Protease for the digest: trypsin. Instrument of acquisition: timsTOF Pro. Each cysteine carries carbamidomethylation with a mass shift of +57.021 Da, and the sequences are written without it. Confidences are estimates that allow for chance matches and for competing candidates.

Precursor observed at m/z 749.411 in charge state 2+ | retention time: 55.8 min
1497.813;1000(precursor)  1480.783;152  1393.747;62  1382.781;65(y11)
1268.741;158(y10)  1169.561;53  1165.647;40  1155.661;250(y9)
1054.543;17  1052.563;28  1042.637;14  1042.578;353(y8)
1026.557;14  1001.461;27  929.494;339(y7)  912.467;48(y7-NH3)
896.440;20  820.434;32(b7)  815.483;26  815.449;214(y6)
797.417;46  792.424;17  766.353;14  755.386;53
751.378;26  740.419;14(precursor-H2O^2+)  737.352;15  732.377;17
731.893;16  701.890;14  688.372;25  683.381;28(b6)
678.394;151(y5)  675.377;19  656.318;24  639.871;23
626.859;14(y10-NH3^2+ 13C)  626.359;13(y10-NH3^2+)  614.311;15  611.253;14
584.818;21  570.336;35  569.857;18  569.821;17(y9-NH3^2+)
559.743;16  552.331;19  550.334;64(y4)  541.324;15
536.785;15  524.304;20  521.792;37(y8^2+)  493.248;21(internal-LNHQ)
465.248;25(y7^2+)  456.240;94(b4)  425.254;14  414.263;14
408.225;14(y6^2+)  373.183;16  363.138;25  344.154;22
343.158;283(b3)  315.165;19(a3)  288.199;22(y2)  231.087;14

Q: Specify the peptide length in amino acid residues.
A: Residue count: 12.

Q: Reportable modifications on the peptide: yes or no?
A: Negative.

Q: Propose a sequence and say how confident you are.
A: DNLLLNHQYVIR
Certainty: firm